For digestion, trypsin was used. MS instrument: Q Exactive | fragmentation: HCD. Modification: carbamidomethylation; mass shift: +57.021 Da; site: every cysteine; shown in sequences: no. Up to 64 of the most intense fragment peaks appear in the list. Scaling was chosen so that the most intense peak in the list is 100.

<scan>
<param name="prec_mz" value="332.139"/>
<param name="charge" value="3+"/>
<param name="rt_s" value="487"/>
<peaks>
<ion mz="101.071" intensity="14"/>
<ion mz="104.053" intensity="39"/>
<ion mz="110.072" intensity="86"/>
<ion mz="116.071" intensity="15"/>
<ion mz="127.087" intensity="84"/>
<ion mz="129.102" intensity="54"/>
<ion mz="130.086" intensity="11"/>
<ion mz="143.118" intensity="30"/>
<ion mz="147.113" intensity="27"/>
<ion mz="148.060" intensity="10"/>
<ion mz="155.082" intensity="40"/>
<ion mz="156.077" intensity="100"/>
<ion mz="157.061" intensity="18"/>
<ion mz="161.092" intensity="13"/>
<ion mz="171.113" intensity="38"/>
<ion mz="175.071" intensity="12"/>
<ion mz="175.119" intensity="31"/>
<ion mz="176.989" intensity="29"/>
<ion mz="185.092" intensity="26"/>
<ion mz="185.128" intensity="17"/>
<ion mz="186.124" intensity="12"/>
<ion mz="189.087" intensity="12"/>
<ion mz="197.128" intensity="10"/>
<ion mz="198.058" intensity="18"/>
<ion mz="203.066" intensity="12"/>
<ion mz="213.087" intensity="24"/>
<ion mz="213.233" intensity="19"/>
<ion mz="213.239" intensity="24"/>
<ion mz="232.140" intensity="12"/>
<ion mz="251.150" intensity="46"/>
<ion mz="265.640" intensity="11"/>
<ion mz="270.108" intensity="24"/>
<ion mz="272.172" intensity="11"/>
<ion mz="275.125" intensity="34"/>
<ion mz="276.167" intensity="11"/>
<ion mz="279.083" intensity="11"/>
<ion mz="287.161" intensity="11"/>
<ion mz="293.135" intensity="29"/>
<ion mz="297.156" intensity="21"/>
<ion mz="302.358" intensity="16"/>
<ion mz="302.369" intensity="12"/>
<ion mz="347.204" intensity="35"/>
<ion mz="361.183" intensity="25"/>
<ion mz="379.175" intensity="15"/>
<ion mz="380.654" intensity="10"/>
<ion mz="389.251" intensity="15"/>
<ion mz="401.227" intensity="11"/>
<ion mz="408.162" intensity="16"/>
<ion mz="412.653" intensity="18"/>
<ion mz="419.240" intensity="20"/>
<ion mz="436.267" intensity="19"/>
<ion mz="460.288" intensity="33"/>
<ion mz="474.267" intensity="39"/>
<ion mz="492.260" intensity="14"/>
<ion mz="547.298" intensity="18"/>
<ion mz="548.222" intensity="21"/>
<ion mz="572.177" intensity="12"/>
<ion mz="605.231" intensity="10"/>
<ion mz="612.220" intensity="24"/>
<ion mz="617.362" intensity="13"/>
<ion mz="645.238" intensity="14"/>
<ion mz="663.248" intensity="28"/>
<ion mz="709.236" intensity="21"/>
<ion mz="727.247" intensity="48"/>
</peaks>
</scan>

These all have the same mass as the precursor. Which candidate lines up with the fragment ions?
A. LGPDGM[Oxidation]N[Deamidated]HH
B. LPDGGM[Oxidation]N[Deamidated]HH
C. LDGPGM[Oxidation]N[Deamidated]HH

Candidate A. Matched b and y ions by option: 7 for A, 4 for B and 4 for C.

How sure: confident
Marked peaks:
m/z 104.053: Imm-M
m/z 110.072: Imm-H
m/z 143.118: a2
m/z 156.077: y1
m/z 171.113: b2
m/z 270.108: internal GPD
m/z 275.125: y2-H2O
m/z 293.135: y2
m/z 380.654: y7-CH4SO++
m/z 408.162: y3
m/z 412.653: y7++
m/z 548.222: y5-CH4SO
m/z 612.220: y5
m/z 663.248: y6-CH4SO
m/z 709.236: y6-H2O
m/z 727.247: y6